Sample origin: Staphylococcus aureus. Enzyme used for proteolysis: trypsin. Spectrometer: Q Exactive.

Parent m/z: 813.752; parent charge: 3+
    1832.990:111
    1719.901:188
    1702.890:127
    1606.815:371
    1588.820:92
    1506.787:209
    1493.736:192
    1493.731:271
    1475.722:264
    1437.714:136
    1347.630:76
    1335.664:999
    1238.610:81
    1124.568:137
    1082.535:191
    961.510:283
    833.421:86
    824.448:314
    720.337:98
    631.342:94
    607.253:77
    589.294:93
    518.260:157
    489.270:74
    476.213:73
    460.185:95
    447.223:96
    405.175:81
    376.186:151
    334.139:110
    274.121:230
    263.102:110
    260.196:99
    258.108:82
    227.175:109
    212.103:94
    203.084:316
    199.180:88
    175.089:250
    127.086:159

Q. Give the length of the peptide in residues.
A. The peptide is 23 residues long.

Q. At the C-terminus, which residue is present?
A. Residue: lysine (K).

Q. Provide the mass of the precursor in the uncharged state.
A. With 1.00728 as the proton mass, (m/z − 1.00728) × 3 = 2438.234 Da.

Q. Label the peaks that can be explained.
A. 1335.66 is y12; 1606.82 is y15; 203.08 is b2; 824.45 is y8; 961.51 is y9; 1475.72 is y14-H2O; 175.09 is a2; 274.12 is b3; 1493.74 is y14; 1719.90 is y16; 376.19 is int. DFL; 1124.57 is y10; 1702.89 is y16-NH3; 1832.99 is y17; 334.14 is int. ADF; 263.10 is int. DF; 227.18 is int. LI; 260.20 is y2; 720.34 is b7; 447.22 is int. ADFL; 460.19 is b5; 212.10 is int. PN; 1588.82 is y15-H2O; 199.18 is int. LI-CO; 833.42 is b8; 258.11 is int. AAD; 405.18 is int. AADF; 1238.61 is y11; 607.25 is b6; 489.27 is int. DFLI; 476.21 is int. TPNY

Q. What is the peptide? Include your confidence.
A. AMAADFLILGTPNYHGSYSGILK (firm)

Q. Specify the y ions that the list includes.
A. y2, y8, y9, y10, y11, y12, y14, y15, y16 and y17.